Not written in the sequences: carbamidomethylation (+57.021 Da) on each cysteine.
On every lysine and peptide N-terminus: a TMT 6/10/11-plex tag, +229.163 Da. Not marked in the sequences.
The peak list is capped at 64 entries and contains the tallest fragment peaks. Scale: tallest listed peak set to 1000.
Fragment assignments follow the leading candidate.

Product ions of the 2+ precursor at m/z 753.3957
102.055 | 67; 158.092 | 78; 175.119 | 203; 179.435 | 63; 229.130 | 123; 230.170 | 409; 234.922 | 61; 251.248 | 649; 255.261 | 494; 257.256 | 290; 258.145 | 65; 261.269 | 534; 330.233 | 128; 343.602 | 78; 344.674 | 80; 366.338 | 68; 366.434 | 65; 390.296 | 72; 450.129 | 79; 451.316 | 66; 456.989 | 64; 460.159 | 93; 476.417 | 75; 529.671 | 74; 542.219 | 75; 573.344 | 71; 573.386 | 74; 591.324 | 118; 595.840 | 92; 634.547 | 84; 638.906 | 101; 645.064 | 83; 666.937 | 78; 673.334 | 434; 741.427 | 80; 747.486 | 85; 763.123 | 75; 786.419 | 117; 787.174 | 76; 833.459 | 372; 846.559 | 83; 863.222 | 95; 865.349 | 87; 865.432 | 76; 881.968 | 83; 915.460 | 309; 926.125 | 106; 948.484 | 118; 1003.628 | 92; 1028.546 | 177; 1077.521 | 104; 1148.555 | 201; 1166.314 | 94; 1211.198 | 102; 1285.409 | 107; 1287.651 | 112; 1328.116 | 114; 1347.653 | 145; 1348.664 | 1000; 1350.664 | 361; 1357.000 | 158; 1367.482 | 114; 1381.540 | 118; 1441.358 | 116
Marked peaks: y1 175.119 | y5 591.324 | y7 833.459 | y8 948.484 | y9 1077.521 | y10 1148.555 | b4 673.334 | b5 786.419 | b6 915.460 | b7 1028.546 | y1-NH3 158.092 | y2-NH3 229.130 | a1 330.233 | imm. E 102.055 | cleaved tag 230.170
Best candidate: QAEDIELMTAR
Confidence: almost certain, 99%
Competing matches: none
Formula: C60[13C]4H109N16[15N]O22S | Precursor mass error: +0.7 ppm | Share of listed intensity explained: 29% | Bond coverage: 8 of 10 | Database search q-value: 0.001 | Source protein: Dynein regulatry complex protein 1 (MGAL_10B004609, A0A8B6DGU4) | Location: 183-193 | Species: Mytilus galloprovincialis | Order taken from the database: M8-A10

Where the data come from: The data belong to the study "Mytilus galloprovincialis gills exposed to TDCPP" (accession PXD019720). The sample derives from Mytilus galloprovincialis. Conditions of this sample: run type: fraction series; material: gills; mixed conditions: control, solvent control (acetone) and TDCPP 10 µg/L at 7 and 28 days; extract: high pH reversed-phase peptide fraction; fraction: fraction 1. Protein digestion was performed with trypsin. Measured on LTQ Orbitrap Elite.